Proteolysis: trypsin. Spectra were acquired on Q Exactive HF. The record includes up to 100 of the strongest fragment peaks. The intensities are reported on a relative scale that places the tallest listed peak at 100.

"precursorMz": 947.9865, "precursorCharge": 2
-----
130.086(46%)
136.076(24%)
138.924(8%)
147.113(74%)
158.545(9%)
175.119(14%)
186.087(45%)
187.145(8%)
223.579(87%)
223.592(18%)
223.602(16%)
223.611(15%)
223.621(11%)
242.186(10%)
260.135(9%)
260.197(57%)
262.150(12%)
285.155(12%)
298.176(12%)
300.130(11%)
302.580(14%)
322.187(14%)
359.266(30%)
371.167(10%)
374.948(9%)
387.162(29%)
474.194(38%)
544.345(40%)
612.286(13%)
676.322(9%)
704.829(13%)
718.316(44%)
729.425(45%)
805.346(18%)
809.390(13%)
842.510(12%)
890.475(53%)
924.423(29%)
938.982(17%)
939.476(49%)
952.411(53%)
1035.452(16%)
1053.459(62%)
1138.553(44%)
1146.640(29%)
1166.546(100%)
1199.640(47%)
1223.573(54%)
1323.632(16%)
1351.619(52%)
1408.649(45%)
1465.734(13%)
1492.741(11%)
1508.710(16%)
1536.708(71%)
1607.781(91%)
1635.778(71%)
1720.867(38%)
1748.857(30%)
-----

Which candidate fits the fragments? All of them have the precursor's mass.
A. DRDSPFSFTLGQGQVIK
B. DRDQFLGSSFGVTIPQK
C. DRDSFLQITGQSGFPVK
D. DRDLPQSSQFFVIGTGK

Chosen: A (DRDSPFSFTLGQGQVIK). Matched b and y ions per candidate: 23 for A, 4 for B, 5 for C and 4 for D.

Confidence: secure
Peak labels:
- y1-NH3, 130.086
- y1, 147.113
- internal GQ, 186.087
- y2-H2O, 242.186
- y2, 260.197
- internal GQV, 285.155
- y3, 359.266
- internal GQGQ, 371.167
- b3, 387.162
- b4, 474.194
- y5, 544.345
- b11^2+, 612.286
- b12^2+, 676.322
- b13^2+, 704.829
- b6, 718.316
- y7, 729.425
- b7, 805.346
- b15-H2O^2+, 809.390
- y8, 842.510
- y16^2+, 890.475
- a8, 924.423
- p-H2O^2+, 938.982
- p-NH3^2+, 939.476
- b8, 952.411
- b9-H2O, 1035.452
- b9, 1053.459
- a10, 1138.553
- b10, 1166.546
- b11, 1223.573
- a12, 1323.632
- b12, 1351.619
- b13, 1408.649
- a14, 1508.710
- b14, 1536.708
- a15, 1607.781
- b15, 1635.778
- a16, 1720.867
- b16, 1748.857